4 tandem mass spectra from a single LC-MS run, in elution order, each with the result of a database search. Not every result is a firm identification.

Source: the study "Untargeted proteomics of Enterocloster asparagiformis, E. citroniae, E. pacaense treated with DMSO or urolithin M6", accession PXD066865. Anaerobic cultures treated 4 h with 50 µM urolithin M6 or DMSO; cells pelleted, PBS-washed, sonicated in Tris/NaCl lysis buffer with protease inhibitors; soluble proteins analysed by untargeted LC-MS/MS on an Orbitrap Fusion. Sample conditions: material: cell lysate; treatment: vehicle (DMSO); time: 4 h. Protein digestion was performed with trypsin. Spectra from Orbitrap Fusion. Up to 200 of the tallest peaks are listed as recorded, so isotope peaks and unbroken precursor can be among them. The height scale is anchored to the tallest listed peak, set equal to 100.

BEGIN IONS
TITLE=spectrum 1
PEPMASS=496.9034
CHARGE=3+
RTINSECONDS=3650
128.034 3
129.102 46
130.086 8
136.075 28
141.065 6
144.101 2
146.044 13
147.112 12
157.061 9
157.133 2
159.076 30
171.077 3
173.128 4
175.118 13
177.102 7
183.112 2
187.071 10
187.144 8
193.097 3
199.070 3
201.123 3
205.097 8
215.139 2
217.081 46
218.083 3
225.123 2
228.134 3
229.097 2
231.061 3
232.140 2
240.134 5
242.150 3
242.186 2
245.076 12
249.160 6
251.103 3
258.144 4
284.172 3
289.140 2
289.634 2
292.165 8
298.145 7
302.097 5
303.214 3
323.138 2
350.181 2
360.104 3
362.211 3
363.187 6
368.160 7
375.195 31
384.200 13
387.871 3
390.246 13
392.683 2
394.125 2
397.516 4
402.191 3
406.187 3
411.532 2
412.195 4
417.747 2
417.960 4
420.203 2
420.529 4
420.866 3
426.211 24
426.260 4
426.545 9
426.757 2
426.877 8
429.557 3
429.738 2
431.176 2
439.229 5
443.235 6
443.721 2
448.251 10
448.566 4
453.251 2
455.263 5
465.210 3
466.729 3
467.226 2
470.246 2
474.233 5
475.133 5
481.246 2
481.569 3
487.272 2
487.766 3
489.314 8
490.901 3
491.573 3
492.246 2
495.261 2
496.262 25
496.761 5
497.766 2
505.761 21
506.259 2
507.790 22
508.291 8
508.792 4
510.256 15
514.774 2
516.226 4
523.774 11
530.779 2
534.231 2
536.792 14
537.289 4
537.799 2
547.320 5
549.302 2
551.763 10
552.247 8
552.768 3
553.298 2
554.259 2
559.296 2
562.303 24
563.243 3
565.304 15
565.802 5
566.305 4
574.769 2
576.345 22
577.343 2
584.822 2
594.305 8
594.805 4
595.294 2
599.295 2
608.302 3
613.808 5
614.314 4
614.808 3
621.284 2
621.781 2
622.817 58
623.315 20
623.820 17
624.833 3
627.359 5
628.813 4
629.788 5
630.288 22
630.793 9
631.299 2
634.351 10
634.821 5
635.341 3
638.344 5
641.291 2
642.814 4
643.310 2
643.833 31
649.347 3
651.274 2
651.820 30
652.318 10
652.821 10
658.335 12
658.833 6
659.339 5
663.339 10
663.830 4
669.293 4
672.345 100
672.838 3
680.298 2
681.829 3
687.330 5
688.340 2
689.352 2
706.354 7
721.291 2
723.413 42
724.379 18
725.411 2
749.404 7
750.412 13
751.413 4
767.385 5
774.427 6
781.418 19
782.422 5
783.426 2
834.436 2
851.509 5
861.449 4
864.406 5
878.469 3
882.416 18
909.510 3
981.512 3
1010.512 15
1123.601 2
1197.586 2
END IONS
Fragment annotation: {"136.075": "immonium Y", "159.076": "a2", "175.118": "y1", "187.071": "b2", "302.097": "b3", "303.214": "y2", "362.211": "y6++", "390.246": "y3", "394.125": "internal-DDY", "455.263": "y7++", "489.314": "y4", "490.901": "p-H2O+++", "536.792": "y8++", "537.289": "y8++ 13C", "576.345": "y5", "577.343": "y5 13C", "594.305": "y9++", "594.805": "y9++ 13C", "642.814": "y10-H2O++", "643.310": "y10-H2O++ 13C", "651.820": "y10++", "652.318": "y10++ 13C", "652.821": "y10++ 13C2", "723.413": "y6", "909.510": "y7"}
Match: DADDYK[+58.0055]FSVSKR
Conf.: very weak

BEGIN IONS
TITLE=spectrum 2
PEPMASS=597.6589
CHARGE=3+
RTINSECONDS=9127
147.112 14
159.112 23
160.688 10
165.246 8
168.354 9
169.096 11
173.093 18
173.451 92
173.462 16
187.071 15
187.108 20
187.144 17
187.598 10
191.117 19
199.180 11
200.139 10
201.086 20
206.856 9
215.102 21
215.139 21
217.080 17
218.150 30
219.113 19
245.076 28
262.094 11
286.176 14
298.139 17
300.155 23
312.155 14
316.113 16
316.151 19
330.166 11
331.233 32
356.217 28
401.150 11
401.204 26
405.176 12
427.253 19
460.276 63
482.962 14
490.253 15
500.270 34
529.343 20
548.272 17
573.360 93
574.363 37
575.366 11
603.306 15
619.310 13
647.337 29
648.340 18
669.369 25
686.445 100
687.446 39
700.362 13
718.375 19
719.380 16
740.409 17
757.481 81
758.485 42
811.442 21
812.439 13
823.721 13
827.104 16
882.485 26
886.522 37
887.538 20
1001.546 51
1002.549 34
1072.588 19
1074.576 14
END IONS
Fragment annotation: {"147.112": "y1", "173.093": "internal-EA-CO", "187.071": "internal-AD", "187.108": "a2", "187.144": "internal-TL-CO", "191.117": "internal-AF-CO", "200.139": "y2-H2O", "201.086": "internal-EA", "215.102": "b2", "215.139": "internal-TL", "217.080": "internal-DT", "218.150": "y2", "219.113": "internal-AF", "245.076": "internal-DE", "286.176": "internal-TLA", "298.139": "b3-H2O", "312.155": "internal-DTL-H2O", "316.113": "internal-ADE", "316.151": "b3", "330.166": "internal-DTL", "331.233": "y3", "356.217": "internal-LIE", "401.204": "internal-DTLA", "405.176": "internal-FAAD", "427.253": "internal-EALI", "460.276": "y4", "500.270": "b5", "573.360": "y5", "574.363": "y5 13C", "575.366": "y5 13C2", "647.337": "b6", "648.340": "b6 13C", "686.445": "y6", "687.446": "y6 13C", "700.362": "b7-H2O", "718.375": "b7", "719.380": "b7 13C", "757.481": "y7", "758.485": "y7 13C", "886.522": "y8", "1001.546": "y9", "1002.549": "y9 13C", "1072.588": "y10"}
Match: VDTLAFAADEALIELAK as its M+1 isotope
Conf.: very strong
Modifications: none; Molecular formula: C81H132N18O27; Bonds covered: 14 of 16; From protein: adenosylhomocysteine nucleosidase (mtnN, C0CUP9)

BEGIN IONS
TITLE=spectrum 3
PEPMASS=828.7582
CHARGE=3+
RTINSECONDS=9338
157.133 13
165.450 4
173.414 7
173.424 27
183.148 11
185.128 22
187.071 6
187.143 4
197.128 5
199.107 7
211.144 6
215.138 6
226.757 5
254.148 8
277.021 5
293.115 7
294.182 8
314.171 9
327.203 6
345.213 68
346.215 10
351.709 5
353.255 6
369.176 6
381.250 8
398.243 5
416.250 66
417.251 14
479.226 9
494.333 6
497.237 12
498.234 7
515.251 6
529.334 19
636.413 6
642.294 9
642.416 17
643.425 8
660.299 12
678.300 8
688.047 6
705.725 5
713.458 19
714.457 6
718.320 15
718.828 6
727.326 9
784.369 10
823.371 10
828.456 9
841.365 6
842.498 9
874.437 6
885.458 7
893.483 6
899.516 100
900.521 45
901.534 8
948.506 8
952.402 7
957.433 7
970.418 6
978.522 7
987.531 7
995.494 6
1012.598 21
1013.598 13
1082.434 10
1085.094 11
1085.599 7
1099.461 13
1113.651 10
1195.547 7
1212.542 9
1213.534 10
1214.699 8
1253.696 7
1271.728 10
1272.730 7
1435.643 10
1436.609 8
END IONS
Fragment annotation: {"157.133": "internal-AL-CO", "185.128": "internal-AL", "187.071": "b2", "187.143": "internal-TL-CO", "197.128": "internal-TL-H2O", "199.107": "internal-PT", "215.138": "internal-TL", "293.115": "internal-YE", "314.171": "internal-EAL", "327.203": "y3-H2O", "345.213": "y3", "346.215": "y3 13C", "398.243": "y4-H2O", "416.250": "y4", "417.251": "y4 13C", "497.237": "b5-H2O", "515.251": "b5", "529.334": "y5", "642.416": "y6", "643.425": "y6 13C", "660.299": "b6-H2O", "678.300": "b6", "713.458": "y7", "714.457": "y7 13C", "823.371": "b7-H2O", "841.365": "b7", "842.498": "y8", "899.516": "y9", "900.521": "y9 13C", "952.402": "b8-H2O", "970.418": "b8", "1012.598": "y10", "1013.598": "y10 13C", "1082.434": "b9-NH3", "1099.461": "b9", "1113.651": "y11", "1212.542": "b10", "1214.699": "y12", "1253.696": "y13-H2O", "1271.728": "y13", "1272.730": "y13 13C"}
Match: EGLNTYYEELGTTLGEALIAPTK as its M+1 isotope
Conf.: very strong
Modifications: none; Molecular formula: C111H175N25O39; Bonds covered: 17 of 22; From protein: Phosphoribosylformylglycinamidine cyclo-ligase (purM, C0D493)

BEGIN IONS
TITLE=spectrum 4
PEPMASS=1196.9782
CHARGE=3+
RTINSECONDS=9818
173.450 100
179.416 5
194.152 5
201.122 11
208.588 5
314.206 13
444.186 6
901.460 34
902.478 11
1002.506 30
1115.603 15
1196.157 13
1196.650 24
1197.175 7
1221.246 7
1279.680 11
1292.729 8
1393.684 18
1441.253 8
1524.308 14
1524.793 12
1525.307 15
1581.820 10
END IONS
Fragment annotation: {"201.122": "b2", "314.206": "b3", "901.460": "y8", "1002.506": "y9", "1115.603": "y10", "1196.650": "p+++", "1393.684": "y12", "1441.253": "b27-NH3++", "1524.308": "y28++"}
Match: TVILNPAPAPDRLPDELLGLVDYLTPNETELAK as its M+1 isotope
Conf.: weak